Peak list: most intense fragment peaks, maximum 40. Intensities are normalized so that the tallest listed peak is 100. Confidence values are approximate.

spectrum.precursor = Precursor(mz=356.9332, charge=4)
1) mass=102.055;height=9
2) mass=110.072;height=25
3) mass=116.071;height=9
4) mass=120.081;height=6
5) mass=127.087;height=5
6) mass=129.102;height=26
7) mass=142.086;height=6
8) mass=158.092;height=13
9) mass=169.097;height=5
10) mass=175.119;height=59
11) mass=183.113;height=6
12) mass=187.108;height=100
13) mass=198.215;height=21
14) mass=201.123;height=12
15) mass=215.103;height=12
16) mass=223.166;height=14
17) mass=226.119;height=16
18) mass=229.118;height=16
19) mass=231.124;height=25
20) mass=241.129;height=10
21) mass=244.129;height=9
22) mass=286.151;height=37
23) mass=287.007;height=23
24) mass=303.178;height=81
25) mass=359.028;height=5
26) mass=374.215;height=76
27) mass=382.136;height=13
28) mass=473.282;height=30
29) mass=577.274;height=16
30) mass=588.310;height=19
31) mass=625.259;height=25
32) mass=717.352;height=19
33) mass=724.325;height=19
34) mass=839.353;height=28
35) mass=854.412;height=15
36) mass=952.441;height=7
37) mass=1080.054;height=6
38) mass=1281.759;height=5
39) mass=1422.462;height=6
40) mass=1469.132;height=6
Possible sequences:
- IDVDKHEDVAQR [firm, 99%]
Elemental formula: C59H97N19O22; Calculated mass: 1423.7056 Da; Mass error: -1.3 ppm; Bond coverage: 8 of 11; From protein: Putative thioredoxin-like protein (G4VMK4); Position in protein: 64-75; Order taken from the database: I1-D2, V3-K5
Peak annotations: y1+ (175.119) | y2+ (303.178) | y3+ (374.215) | y4+ (473.282) | y5+ (588.310) | y6+ (717.352) | y7+ (854.412) | b2+ (229.118) | b8+ (952.441) | y1-NH3+ (158.092) | y2-NH3+ (286.151) | a2+ (201.123) | int(DV-CO) (187.108) | int(DV) (215.103) | int(DK) (244.129) | int(HED) (382.136) | Imm-E (102.055) | Imm-H (110.072)

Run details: The specimen is from Schistosoma mansoni. Sample conditions: material: esophageal fragment; time: adult, 45 days after mouse infection. The sample was digested using trypsin.